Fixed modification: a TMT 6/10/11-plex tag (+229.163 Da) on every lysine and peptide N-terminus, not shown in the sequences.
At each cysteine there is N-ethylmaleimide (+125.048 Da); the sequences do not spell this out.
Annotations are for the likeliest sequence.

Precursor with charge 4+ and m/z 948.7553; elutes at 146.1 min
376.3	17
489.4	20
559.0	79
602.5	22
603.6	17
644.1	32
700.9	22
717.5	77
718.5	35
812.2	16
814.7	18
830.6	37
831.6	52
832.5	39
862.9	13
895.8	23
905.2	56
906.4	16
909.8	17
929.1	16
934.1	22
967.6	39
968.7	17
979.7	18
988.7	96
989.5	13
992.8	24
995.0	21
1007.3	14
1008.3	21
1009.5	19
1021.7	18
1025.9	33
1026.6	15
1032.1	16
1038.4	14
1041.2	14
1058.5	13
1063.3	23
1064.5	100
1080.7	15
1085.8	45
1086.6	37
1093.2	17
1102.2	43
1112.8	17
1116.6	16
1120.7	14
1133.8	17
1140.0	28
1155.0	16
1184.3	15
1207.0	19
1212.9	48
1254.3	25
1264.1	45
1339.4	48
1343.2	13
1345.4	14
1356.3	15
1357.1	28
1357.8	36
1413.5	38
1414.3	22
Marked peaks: 376.3 = y1 +K, 489.4 = y2 +I, 602.5 = y3 +L, 717.5 = y4 +D, 830.6 = y5 +L, 967.6 = y6 +H, 1080.7 = y7 +L, 812.2 = y10^2+ +CQW, 905.2 = y12^2+ +GE, 1155.0 = y23^3+, 1116.6 = b6, 559.0 = b6^2+, 644.1 = b8^2+ +GI, 814.7 = b10^2+ +LC, 992.8 = b12^2+ +CQ, 1085.8 = b14^2+ +GE, 1357.1 = b17^2+ +CQW, 1413.5 = b18^2+ +L, 1025.9 = b20^3+ +HL, 1064.5 = b21^3+ +D, 1102.2 = b22^3+ +L, 718.5 = y4 isotope, 968.7 = y6 isotope
Proposed peptide: TALKEDGILCCQGECQWLHLDLIK, 99%
Modified residues: only the fixed ones
Formula: C161[13C]12H274N37[15N]3O48S3
Calculated monoisotopic mass: 3790.9705 Da
Mass error: +5.7 ppm
Explained intensity: 46%
Bond coverage: 13 of 23
From protein: Spermidine synthase (Srm, Q64674)
Species: Mus musculus
Measured neutral mass: 3790.992 Da
Stretches of unproven order: A2-D6, G7-I8, L9-C10, C11-Q12, G13-E14, C15-W17

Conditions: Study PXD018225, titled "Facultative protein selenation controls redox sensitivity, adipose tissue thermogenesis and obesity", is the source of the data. The sample derives from Mus musculus. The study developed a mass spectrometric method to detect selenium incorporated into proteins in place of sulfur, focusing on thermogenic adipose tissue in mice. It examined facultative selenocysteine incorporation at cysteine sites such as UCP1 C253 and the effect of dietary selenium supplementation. For digestion, trypsin was used. Mass spectrometer LTQ Orbitrap Velos, fragmentation CID. Fragments were measured at unit resolution, so match them within 0.5 m/z.